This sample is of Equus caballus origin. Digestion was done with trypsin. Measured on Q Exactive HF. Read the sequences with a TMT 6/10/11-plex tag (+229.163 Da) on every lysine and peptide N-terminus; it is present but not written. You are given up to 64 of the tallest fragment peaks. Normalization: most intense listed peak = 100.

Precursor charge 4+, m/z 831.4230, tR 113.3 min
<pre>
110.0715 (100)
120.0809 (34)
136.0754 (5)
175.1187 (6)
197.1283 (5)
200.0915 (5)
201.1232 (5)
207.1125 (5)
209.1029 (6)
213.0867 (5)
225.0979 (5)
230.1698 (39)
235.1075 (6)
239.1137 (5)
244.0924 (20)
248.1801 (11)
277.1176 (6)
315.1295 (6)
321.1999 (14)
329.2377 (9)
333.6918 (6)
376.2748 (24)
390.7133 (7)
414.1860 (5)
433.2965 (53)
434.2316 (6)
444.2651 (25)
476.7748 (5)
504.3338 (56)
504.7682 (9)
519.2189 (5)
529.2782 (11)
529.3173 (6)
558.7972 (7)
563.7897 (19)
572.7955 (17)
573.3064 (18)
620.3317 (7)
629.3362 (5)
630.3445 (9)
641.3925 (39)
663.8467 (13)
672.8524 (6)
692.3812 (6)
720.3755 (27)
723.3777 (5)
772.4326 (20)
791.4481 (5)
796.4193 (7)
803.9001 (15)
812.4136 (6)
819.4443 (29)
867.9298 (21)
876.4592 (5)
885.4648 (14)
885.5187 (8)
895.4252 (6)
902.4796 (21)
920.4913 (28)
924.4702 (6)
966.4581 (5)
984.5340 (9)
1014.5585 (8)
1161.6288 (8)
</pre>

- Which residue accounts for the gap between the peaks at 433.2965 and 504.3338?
  The residue matching the gap of 71.0373 is alanine (A), residue mass 71.0371.

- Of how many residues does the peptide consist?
  Length: 25 residues.

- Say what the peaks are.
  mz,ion
110.0715,Imm-H
120.0809,Imm-F
201.1232,int VT
207.1125,int SF-CO
209.1029,int HA
225.0979,int HS
230.1698,tag ion
235.1075,int SF
239.1137,int TH
244.0924,int DQ
277.1176,int EF
315.1295,int NEA
321.1999,y(4) 2+
329.2377,b(1)
376.2748,y(1)
433.2965,y(2)
444.2651,b(2)
504.3338,y(3)
529.2782,b(7) 2+
563.7897,b(8)-H2O 2+
572.7955,b(8) 2+
573.3064,b(3)
620.3317,b(9)-H2O 2+
629.3362,b(9) 2+
641.3925,y(4)
663.8467,b(10)-H2O 2+
672.8524,b(10) 2+
692.3812,a(4)
720.3755,b(4)
772.4326,y(5)
791.4481,a(5)
803.9001,b(12) 2+
819.4443,b(5)
867.9298,b(13) 2+
885.5187,y(6)
902.4796,b(6)-H2O
920.4913,b(6)
924.4702,b(14) 2+
1014.5585,y(7)
1161.6288,y(8)

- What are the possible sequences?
  VDEFVTHSLSFDQINEAFELMHAGK, 99%

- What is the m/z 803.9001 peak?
  The annotation at m/z 803.9001 is b(12) 2+, which stands for the first 12 residues (VDEFVTHSLSFD), charge 2+.

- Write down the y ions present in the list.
  y1, y2, y3, y4, y5, y6, y7 and y8.